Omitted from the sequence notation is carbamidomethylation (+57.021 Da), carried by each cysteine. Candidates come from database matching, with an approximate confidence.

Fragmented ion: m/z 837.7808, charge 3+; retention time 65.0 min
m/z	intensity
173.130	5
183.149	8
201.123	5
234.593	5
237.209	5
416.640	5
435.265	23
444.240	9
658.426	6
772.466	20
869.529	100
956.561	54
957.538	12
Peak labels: 658.426: y6; 772.466: y8; 869.529: y9; 435.265: y9++; 956.561: y10; 201.123: b2; 173.130: a2
Likeliest peptide: VTASEPLETLGSEGALSPGGVASLLR [60%]
Precursor neutral mass: 2510.321 Da

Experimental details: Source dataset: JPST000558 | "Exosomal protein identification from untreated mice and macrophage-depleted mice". The sample under study is from Mus musculus. Conditions of this sample: material: plasma-derived exosomes; treatment: macrophage depletion. Protease used: trypsin. Mass spectrometer: Q Exactive.